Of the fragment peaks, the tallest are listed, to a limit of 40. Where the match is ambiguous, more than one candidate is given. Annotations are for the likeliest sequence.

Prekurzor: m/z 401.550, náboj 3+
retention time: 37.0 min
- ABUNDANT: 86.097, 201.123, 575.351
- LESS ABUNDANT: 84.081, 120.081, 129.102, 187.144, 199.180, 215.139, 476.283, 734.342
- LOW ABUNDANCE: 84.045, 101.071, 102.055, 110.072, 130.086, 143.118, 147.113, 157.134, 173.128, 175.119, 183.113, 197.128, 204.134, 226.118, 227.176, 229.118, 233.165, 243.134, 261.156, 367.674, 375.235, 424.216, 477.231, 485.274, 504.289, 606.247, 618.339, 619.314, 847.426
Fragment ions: 84.045 -> E-H2O immonium | 84.081 -> K-NH3 immonium | 86.097 -> L/I immonium | 102.055 -> E immonium | 129.102 -> y(1)-H2O | 130.086 -> y(1)-NH3 | 147.113 -> y(1) | 199.180 -> int LL-CO | 201.123 -> int LD-CO | 215.139 -> a(2) | 227.176 -> int LL | 229.118 -> int LD | 243.134 -> b(2) | 367.674 -> y(6)++ | 424.216 -> y(7)++ | 504.289 -> y(4) | 619.314 -> y(5) | 734.342 -> y(6) | 847.426 -> y(7)
Peptide call: LELLDDNSRK
Probability correct: 0.99
Mods: none | Elemental formula: C50H87N15O19 | Explained intensity: 66% | Cleavages seen: 6 of 9 | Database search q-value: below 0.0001 | From protein: Clathrin light chain (clta, A0A8C4GHV0) | Location: 105-114 | Species: Dicentrarchus labrax | Precursor neutral mass: 1201.628 Da

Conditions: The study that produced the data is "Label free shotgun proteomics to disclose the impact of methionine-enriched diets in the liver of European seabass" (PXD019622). Source organism: Dicentrarchus labrax. The sample: material: liver; time: 85 days of feeding. The protease used was trypsin. Measurements were performed with Q Exactive as the instrument.